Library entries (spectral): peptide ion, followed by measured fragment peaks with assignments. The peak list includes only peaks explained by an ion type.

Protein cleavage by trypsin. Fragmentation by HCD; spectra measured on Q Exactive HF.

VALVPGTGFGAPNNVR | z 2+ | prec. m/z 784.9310
120.080	3	imm(F)
171.113	23	b2
175.118	4	y1
185.164	3	int(LV-CO)
213.160	3	int(LV)
284.197	44	b3
355.271	7	a4
383.266	4	b4
584.800	5	y12-H2O^2+
593.804	18	y12^2+
599.328	12	y5
670.362	4	y6
727.385	12	y7
874.454	6	y8
931.479	8	y9
1032.513	6	y10
1089.531	9	y11
1169.585	5	y12-NH3
1186.596	100	y12
Probability: 0.99